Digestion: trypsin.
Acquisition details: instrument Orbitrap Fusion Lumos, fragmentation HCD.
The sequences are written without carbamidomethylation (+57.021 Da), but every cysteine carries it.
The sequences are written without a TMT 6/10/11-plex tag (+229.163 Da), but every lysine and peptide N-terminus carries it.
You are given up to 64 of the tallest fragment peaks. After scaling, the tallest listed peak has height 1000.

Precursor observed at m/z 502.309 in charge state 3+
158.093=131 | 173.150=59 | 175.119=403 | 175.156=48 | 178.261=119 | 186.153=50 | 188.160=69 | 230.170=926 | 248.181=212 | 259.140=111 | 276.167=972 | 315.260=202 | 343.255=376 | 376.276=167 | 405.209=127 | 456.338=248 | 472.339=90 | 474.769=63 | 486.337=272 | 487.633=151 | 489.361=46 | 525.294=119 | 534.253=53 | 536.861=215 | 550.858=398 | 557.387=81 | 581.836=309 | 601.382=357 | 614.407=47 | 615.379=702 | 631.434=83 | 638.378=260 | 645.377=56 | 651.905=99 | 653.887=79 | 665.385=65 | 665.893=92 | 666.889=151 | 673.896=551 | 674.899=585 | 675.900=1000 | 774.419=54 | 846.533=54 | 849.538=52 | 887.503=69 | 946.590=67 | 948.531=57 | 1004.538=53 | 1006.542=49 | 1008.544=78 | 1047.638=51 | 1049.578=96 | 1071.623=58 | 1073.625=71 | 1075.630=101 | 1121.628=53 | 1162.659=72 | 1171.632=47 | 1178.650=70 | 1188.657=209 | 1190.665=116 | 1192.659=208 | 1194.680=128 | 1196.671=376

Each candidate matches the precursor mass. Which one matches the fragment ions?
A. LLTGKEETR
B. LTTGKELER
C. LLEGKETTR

Answer: A
Matching the b and y ions to the spectrum gives 17 for A, 6 for B and 10 for C.

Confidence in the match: firm
Identified fragments:
175.119: y1
276.167: y2
405.209: y3
534.253: y4
948.531: y6
474.769: y6 2+
1049.578: y7
525.294: y7 2+
1162.659: y8
581.836: y8 2+
343.255: b1
456.338: b2
557.387: b3
614.407: b4
486.337: b5 2+
550.858: b6 2+
615.379: b7 2+
158.093: y1-NH3
259.140: y2-NH3
315.260: a1
645.377: internal-TGKE
230.170: cleaved tag